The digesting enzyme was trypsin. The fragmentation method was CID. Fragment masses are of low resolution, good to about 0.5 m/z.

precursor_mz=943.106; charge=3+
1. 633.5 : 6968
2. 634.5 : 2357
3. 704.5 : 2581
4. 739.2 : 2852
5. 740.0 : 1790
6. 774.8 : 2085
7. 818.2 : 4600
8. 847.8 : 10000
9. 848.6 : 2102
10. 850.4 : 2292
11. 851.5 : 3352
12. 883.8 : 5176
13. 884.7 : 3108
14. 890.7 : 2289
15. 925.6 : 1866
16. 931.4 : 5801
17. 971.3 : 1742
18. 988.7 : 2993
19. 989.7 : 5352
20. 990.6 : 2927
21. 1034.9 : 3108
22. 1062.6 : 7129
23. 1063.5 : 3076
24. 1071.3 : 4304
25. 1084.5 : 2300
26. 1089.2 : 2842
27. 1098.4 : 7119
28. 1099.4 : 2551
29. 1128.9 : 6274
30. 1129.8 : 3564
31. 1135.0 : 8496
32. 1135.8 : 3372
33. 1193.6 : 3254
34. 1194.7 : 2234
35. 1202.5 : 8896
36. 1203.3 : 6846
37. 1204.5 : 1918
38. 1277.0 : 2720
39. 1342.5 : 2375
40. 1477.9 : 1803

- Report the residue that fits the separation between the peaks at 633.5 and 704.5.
  That is a gap of 71.0, so it matches alanine (A) (residue mass 71.0).

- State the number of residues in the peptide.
  Length: 26 residues.

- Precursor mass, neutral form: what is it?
  2826.296 Da, from (m/z − 1.00728) × 3.

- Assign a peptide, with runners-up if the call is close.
  ASEHFDYVLMSAGGGTSEHFAPLFEK (99%)

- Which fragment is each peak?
  * 633.5 = y(5)
* 704.5 = y(6) +A
* 851.5 = y(7) +F
* 988.7 = y(8) +H
* 739.2 = y(14)^2+
* 774.8 = y(15)^2+ +A
* 818.2 = y(16)^2+ +S
* 883.8 = y(17)^2+ +M
* 989.7 = y(19)^2+ +VL
* 1071.3 = y(20)^2+ +Y
* 1128.9 = y(21)^2+ +D
* 1202.5 = y(22)^2+ +F
* 847.8 = y(23)^3+ +H
* 890.7 = y(24)^3+ +E
* 850.4 = b(7)
* 1193.6 = b(10) +VLM
* 1098.4 = b(21)^2+
* 1277.0 = b(24)^2+ +PLF
* 931.4 = b(8)-H2O
* 1089.2 = b(21)-H2O^2+
* 1062.6 = b(9) or b(20)^2+
* 634.5 = y(5) iso1
* 1194.7 = b(10) iso1

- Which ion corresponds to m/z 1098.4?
  That peak, m/z 1098.4, is b(21)^2+: the first 21 residues (ASEHFDYVLMSAGGGTSEHFA), charge 2+.

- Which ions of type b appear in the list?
  b7, b10, b21 and b24.

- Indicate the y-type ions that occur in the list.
  y5, y6, y7, y8, y14, y15, y16, y17, y19, y20, y21, y22, y23 and y24.

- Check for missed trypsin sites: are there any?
  None were missed.